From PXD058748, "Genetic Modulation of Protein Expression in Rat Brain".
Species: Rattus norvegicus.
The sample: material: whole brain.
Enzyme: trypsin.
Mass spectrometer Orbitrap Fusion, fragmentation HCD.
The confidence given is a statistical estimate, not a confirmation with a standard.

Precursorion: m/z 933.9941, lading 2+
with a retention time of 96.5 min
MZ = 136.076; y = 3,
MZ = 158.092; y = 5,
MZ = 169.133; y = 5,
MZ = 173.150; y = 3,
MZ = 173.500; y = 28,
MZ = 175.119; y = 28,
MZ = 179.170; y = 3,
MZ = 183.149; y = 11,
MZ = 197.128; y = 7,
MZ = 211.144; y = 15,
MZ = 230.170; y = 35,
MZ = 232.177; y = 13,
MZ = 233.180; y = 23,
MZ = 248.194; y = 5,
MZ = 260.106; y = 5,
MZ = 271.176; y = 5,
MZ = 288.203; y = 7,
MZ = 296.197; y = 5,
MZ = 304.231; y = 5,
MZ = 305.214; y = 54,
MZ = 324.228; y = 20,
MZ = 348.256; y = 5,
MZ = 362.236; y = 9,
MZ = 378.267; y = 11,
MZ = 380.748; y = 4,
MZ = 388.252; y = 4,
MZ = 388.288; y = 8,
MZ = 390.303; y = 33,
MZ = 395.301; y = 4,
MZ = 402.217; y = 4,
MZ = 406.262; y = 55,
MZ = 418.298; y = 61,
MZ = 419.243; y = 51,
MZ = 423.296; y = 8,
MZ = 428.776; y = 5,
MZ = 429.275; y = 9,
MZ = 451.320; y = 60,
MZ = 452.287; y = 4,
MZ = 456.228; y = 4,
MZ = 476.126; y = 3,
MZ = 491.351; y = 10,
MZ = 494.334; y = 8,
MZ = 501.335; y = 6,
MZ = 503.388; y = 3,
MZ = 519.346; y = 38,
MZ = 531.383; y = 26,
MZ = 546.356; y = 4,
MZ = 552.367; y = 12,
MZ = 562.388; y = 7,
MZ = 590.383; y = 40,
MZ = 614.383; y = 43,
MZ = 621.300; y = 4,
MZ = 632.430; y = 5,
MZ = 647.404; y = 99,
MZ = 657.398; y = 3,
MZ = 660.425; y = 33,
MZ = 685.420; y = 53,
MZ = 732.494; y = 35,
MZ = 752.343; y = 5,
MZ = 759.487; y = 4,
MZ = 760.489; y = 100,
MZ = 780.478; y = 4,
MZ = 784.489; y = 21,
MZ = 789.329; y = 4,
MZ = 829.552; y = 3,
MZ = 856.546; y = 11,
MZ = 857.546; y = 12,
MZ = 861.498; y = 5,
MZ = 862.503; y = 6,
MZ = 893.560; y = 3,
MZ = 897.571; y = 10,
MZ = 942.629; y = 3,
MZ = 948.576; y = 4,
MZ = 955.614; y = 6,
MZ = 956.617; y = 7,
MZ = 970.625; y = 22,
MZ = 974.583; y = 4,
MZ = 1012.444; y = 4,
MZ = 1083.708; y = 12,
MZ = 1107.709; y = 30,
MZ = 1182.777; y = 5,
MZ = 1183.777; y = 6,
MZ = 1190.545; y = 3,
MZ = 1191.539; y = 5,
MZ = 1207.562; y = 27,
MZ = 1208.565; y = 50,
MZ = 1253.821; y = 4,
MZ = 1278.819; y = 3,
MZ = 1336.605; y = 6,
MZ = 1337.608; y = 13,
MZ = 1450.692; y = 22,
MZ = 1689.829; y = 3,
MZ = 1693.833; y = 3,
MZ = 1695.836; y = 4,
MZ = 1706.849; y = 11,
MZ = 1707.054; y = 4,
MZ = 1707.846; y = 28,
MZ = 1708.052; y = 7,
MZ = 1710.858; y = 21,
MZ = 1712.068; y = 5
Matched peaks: y(1) 175.119, y(2) 288.203, y(3) 419.243, y(5) 621.300, y(6) 752.343, y(10) 1207.562, y(11) 1336.605, b(1) 418.298, b(2) 531.383, b(3) 660.425, b(5) 856.546, b(6) 955.614, y(1)-NH3 158.092, y(2)-NH3 271.176, y(3)-NH3 402.217, y(10)-NH3 1190.545, a(1) 390.303, a(2) 503.388, a(3) 632.430, int PVV 296.197, int PVVC(cam) 456.228, whole tag 305.214
Rank 1: (tmtpro)-LLEPVVC(cam)MSDMLR
Assignment confidence: 99%
Mods: a TMTpro tag on the N-terminus and carbamidomethylation on C7
Matched intensity: 25%
Cleavages seen: 10 of 12
Protein match: Vacuolar protein sorting-associated protein 4A (Vps4a, Q793F9)
Protein positions: 397-409
Organism: Rattus norvegicus
Stretches of unproven order: P4-V5, S9-D10
Likely co-fragmented peptide: (tmtpro)-TLAGLPLLVAYK(tmtpro), charge 2, m/z 934.10; its peaks: y(1) 451.320, b(2) 519.346, b(3) 590.383, y(2) 614.383, b(4) 647.404, y(3) 685.420, b(5) 760.489, y(4) 784.489, b(6) 857.546, y(5) 897.571, b(7) 970.625, b(8) 1083.708, y(7) 1107.709, b(9) 1182.777, b(10) 1253.821